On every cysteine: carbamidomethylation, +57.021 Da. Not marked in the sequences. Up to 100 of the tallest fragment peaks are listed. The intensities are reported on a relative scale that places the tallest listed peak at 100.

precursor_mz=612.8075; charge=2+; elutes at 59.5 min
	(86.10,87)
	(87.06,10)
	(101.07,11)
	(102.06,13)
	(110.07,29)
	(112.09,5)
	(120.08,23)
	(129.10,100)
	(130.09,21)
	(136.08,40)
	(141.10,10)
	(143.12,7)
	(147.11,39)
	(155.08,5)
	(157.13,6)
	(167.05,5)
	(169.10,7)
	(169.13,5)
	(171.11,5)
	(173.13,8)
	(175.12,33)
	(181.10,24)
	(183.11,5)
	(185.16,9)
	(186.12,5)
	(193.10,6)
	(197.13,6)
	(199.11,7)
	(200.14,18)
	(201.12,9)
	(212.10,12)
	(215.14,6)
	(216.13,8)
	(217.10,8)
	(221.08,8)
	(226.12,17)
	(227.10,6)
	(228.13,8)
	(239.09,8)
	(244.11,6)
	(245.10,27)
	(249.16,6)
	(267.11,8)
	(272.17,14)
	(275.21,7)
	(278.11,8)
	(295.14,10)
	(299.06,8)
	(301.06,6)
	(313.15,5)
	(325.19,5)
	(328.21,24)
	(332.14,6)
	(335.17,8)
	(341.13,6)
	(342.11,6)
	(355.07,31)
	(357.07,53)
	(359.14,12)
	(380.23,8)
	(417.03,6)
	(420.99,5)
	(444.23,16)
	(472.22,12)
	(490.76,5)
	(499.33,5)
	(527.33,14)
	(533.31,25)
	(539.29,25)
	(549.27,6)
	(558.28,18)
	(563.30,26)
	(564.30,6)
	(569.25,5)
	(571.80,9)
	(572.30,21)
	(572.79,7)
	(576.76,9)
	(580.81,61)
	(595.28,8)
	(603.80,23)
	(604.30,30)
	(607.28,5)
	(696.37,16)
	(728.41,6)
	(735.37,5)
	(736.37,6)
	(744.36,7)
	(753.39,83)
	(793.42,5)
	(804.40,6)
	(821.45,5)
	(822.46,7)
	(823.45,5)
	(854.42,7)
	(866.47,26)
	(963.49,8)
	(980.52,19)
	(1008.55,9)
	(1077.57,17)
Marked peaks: 147.11 is y1+ +K | 275.21 is y2+ +K | 533.31 is y5+ +GSN | 696.37 is y6+ +Y | 753.39 is y7+ +G | 866.47 is y8+ +I | 980.52 is y9+ +N | 490.76 is y9++ | 1077.57 is y10+ +P | 539.29 is y10++ | 245.10 is b2+ +M[Oxidation]P | 359.14 is b3+ +N | 472.22 is b4+ +I | 129.10 is y1-H2O+ | 130.09 is y1-NH3+ | 735.37 is y7-H2O+ | 736.37 is y7-NH3+ | 963.49 is y9-NH3+ | 181.10 is b2-CH4SO+ | 295.14 is b3-CH4SO+ | 341.13 is b3-H2O+ | 342.11 is b3-NH3+ | 217.10 is a2+ | 444.23 is a4+ | 580.81 is parent-CH4SO++ | 603.80 is parent-H2O++ | 604.30 is parent-NH3++ | 278.11 is internal GYG | 325.19 is internal PNI | 86.10 is imm L/I | 87.06 is imm N | 136.08 is imm Y
Peptide matches:
1. M[Oxidation]PNIGYGSNKK	99%
Modifications: oxidation on M1 | Chemical formula: C52H85N15O17S | Calculated mass: 1223.5969 Da | Matched intensity: 53% | Bonds covered: 8 of 10 | From protein: Large ribosomal subunit protein eL32 (RPL32, P62910) | Species: Homo sapiens | Stretches of unproven order: G7-N9

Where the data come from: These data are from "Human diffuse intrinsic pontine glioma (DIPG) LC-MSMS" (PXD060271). The sample was obtained from Homo sapiens. Protein digestion was performed with trypsin. Precursors were fragmented using HCD; instrument: Q Exactive HF.